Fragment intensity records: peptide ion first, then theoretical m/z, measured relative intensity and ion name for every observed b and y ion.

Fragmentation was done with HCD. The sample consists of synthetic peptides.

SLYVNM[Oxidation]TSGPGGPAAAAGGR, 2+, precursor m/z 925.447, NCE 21
1675.774, 3 b(19)
1649.770, 1 y(18)
1618.753, 3 b(18)
1561.732, 16 b(17)
1490.694, 14 b(16)
1486.707, 6 y(17)
1419.657, 14 b(15)
1387.638, 38 y(16)
1348.620, 8 b(14)
1273.595, 17 y(15)
1180.530, 12 b(12)
1126.560, 35 y(14)
1123.509, 9 b(11)
1066.487, 1 b(10)
1025.512, 52 y(13)
969.435, 18 b(9)
938.480, 74 y(12)
912.413, 18 b(8)
881.931, 1 y(19)^2
881.459, 69 y(11)
825.389, 100 y(18)^2
825.381, 100 b(7)
784.406, 5 y(10)
743.857, 50 y(17)^2
727.385, 21 y(9)
724.333, 17 b(6)
694.323, 39 y(16)^2
670.363, 29 y(8)
637.301, 3 y(15)^2
577.298, 8 b(5)
573.310, 1 y(7)
502.273, 23 y(6)
463.255, 21 b(4)
431.236, 39 y(5)
364.187, 31 b(3)
360.199, 36 y(4)
289.162, 43 y(3)
232.140, 10 y(2)
201.123, 3 b(2)
175.119, 6 y(1)

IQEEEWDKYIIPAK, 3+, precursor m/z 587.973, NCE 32
1391.721, 1 y(11)
1334.626, 4 b(10)
1262.678, 1 y(10)
1221.542, 4 b(9)
1133.635, 4 y(9)
1058.479, 1 b(8)
947.556, 6 y(8)
832.529, 4 y(7)
824.914, 9 y(13)^2
760.885, 20 y(12)^2
724.359, 1 b(11)^2
704.434, 8 y(6)
696.364, 6 y(11)^2
631.843, 4 y(10)^2
629.278, 1 b(5)
611.275, 1 b(9)^2
567.321, 5 y(9)^2
541.371, 5 y(5)
474.282, 1 y(8)^2
428.287, 14 y(4)
416.768, 1 y(7)^2
371.193, 2 b(3)
315.203, 100 y(3)
242.150, 14 b(2)
218.150, 11 y(2)
147.113, 19 y(1)

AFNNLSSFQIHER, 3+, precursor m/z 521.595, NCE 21
1122.558, 1 b(10)
1116.580, 1 y(9)
1003.496, 3 y(8)
916.464, 1 y(7)
829.432, 1 y(6)
746.371, 4 y(12)^2
734.347, 1 b(7)
682.363, 2 y(5)
672.836, 100 y(11)^2
647.315, 1 b(6)
615.815, 21 y(10)^2
560.283, 5 b(5)
558.793, 17 y(9)^2
554.305, 2 y(4)
502.251, 51 y(8)^2
458.735, 7 y(7)^2
447.199, 3 b(4)
441.220, 3 y(3)
415.219, 2 y(6)^2
341.685, 1 y(5)^2
333.156, 4 b(3)
304.162, 1 y(2)
277.656, 1 y(4)^2
221.114, 1 y(3)^2
219.113, 20 b(2)
175.119, 1 y(1)

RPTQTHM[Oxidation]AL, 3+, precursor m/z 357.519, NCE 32
721.374, 28 b(6)
588.281, 4 y(5)
584.315, 41 b(5)
483.267, 12 b(4)
434.708, 41 b(7)^2
361.191, 100 b(6)^2
355.209, 13 b(3)
254.161, 44 b(2)
132.102, 17 y(1)